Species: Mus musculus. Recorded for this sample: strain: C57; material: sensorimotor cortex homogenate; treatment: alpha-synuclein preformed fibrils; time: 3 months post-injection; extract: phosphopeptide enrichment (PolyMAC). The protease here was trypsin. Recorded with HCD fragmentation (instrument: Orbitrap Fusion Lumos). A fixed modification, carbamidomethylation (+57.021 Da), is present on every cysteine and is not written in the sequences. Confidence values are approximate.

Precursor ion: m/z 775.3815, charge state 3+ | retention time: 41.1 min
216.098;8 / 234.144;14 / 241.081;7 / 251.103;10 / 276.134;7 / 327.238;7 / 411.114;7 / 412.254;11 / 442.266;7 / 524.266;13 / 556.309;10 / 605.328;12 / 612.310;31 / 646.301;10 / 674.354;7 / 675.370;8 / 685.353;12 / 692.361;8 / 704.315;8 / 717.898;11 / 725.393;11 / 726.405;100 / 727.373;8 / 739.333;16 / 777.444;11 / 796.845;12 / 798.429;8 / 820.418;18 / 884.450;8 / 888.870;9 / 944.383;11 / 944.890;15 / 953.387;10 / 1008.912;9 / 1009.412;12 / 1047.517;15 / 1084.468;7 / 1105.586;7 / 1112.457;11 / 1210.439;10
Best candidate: KDDGGIVICEAQNQALPSGHSK, 60%
Neutral mass: 2323.123 Da
Annotated peaks: 234.144 [y2], 612.310 [y6], 725.393 [y7], 685.353 [b7], 798.429 [b8]